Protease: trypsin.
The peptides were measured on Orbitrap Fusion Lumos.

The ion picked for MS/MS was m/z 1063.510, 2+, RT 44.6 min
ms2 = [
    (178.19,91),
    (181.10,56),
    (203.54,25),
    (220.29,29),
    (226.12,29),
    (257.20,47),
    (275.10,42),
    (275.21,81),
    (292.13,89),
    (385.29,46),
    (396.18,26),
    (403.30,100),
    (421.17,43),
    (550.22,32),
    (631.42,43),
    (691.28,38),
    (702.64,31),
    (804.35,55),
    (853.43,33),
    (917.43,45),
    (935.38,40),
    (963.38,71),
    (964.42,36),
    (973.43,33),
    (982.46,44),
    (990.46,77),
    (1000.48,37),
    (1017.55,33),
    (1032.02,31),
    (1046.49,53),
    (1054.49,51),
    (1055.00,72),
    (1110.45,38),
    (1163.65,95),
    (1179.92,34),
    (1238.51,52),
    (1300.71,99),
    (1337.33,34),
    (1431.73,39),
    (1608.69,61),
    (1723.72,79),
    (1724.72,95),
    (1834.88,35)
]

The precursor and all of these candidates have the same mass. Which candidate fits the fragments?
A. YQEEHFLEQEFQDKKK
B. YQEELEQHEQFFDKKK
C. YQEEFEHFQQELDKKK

Final answer: C, YQEEFEHFQQELDKKK. The number of matched b and y ions is 10 for A, 10 for B and 16 for C.

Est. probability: 0.99
Peak identities:
| m/z | ion |
|---|---|
| 403.30 | y3 |
| 1300.71 | y10 |
| 1163.65 | y9 |
| 1724.72 | b13 isotope |
| 292.13 | b2 |
| 275.21 | y2 |
| 1723.72 | b13 |
| 990.46 | b15++ |
| 1055.00 | precursor-NH3++ |
| 963.38 | b7 |
| 1608.69 | b12 |
| 1238.51 | b9 |
| 257.20 | y2-H2O |
| 385.29 | y3-H2O |
| 421.17 | b3 |
| 631.42 | y5 |
| 275.10 | b2-NH3 |
| 1110.45 | b8 |
| 1834.88 | y14 |
| 853.43 | y13++ |
| 550.22 | b4 |